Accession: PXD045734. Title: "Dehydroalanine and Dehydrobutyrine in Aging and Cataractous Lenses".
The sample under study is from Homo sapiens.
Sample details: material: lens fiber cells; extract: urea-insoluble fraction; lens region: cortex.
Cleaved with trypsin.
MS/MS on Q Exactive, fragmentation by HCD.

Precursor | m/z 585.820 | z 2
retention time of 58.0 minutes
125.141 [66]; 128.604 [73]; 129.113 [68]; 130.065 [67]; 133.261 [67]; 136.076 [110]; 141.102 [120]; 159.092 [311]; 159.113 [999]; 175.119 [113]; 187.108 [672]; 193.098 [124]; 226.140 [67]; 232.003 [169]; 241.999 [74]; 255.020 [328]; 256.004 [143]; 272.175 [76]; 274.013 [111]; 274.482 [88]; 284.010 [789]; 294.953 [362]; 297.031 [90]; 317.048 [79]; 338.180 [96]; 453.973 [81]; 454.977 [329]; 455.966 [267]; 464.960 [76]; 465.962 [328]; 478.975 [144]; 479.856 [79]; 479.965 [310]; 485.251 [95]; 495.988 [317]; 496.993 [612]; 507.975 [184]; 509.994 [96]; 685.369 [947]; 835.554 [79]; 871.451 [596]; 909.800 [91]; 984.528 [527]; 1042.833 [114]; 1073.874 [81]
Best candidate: SVLWTVFYR (near certain, 99%)
Modified residues: none
Chemical formula: C58H83N13O13
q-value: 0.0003
Source protein: Carbonic anhydrase 14 (CA14, Q9ULX7)
Position in protein: 224-232
Taxon: Homo sapiens
Peptide ends: one end was not made by the enzyme
Order not fixed by the main ion series: S1-V2, T5-V6
Peak identities: 129.113 (immonium R); 136.076 (immonium Y); 159.092 (immonium W); 159.113 (a2); 175.119 (y1); 187.108 (b2); 338.180 (y2); 485.251 (y3); 685.369 (y5); 871.451 (y6); 984.528 (y7)